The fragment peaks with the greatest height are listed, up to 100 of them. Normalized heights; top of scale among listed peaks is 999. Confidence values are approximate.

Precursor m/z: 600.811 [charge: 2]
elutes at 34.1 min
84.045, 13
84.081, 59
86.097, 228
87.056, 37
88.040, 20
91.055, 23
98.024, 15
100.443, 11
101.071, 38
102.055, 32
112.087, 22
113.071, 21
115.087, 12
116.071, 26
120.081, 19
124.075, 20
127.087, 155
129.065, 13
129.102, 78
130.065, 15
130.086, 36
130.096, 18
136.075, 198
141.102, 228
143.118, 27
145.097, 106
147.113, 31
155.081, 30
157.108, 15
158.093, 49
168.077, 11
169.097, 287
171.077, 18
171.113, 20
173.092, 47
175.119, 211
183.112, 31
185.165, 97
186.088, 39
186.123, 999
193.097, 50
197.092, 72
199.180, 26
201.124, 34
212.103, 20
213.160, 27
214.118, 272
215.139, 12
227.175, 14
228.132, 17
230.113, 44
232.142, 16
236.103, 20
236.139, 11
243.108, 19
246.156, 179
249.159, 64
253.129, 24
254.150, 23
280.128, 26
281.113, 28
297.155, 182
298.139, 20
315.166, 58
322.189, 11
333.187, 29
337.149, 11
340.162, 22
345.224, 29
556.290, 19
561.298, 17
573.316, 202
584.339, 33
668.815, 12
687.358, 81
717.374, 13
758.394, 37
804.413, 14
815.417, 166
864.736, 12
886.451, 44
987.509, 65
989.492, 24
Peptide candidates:
* NVTAGANPMGIR, 0.80
* NVTAGANPMGLR, 0.15
These differ only by I and L, which have the same mass.
Observed mass: 1199.607 Da
Fragment matches (best match): immonium L/I = 86.097; a1 = 87.056; internal AG-CO = 101.071; immonium R-NH3 = 112.087; internal AG = 129.065; internal GI-CO = 143.118; internal TA-CO = 145.097; internal TA-H2O = 155.081; y1-H2O = 157.108; y1-NH3 = 158.093; internal GI = 171.113; internal TA = 173.092; y1 = 175.119; internal VT-H2O = 183.112; internal AN = 186.088; a2 = 186.123; b2-NH3 = 197.092; internal VT = 201.124; internal NP = 212.103; b2 = 214.118; internal TAG = 230.113; internal GAN = 243.108; b3-H2O = 297.155; b3-NH3 = 298.139; b3 = 315.166; internal GANP = 340.162; y3 = 345.224; y5-NH3 = 556.290; y5 = 573.316; y6 = 687.358; y7 = 758.394; y8 = 815.417; y9 = 886.451; y10 = 987.509

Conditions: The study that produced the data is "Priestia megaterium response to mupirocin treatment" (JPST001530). Biological source: Priestia megaterium NBRC 15308 = ATCC 14581. Proteomic analysis of Priestia megaterium cells on a Q Exactive mass spectrometer. Experimental condition: strain: NBRC 15308 (ATCC 14581). Protein cleavage by trypsin. For these measurements the instrument was Q Exactive.